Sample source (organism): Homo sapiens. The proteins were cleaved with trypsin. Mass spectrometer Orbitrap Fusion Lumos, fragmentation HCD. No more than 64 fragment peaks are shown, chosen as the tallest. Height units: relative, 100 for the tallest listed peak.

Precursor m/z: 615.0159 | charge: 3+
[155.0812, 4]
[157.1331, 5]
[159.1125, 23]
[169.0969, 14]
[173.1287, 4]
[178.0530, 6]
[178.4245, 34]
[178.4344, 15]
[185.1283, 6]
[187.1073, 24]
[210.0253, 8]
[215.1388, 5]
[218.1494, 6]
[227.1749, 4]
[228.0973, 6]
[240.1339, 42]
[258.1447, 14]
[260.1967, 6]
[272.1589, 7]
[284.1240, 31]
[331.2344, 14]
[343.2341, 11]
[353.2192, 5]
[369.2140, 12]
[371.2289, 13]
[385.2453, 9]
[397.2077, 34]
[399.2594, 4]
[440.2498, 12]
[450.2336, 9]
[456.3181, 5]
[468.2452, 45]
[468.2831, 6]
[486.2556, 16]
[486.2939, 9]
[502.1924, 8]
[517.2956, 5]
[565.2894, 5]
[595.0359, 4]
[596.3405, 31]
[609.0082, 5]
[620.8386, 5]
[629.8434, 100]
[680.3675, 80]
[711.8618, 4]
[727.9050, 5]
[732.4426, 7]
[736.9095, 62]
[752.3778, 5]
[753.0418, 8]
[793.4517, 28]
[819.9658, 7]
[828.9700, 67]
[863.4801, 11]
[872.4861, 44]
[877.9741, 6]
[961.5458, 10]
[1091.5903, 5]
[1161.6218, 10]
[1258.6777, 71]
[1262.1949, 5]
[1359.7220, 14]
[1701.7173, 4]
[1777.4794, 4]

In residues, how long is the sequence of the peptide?
17 amino acid residues.

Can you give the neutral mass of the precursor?
1842.026 Da, calculated as (m/z − 1.00728) × 3.

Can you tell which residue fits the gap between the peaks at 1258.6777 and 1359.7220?
The gap amounts to 101.0443; the matching residue is threonine (T) at residue mass 101.0477.

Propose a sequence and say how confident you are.
VSALLTPAEQTGTWKLK
Probability: 99%

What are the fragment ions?
157.13 -> AL-CO internal, 159.11 -> a2, 169.10 -> b2-H2O, 185.13 -> AL internal, 187.11 -> b2, 215.14 -> LT internal, 227.17 -> LL internal, 240.13 -> b3-H2O, 258.14 -> b3, 260.20 -> y2, 272.16 -> SAL internal, 343.23 -> a4, 353.22 -> b4-H2O, 371.23 -> b4, 385.25 -> SALL internal, 399.26 -> ALLT internal, 609.01 -> p-H2O+++, 620.84 -> y11-H2O++, 629.84 -> y11++, 680.37 -> y12++, 727.91 -> y13-H2O++, 732.44 -> y6, 736.91 -> y13++, 793.45 -> y14++, 819.97 -> y15-H2O++, 828.97 -> y15++, 863.48 -> y16-H2O++, 872.49 -> y16++, 961.55 -> y8, 1161.62 -> y10, 1258.68 -> y11, 1359.72 -> y12

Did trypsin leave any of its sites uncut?
1 altogether: after K15.

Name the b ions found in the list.
b2, b3 and b4.

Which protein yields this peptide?
Apolipoprotein B-100 (APOB, P04114), residues 1968 to 1984.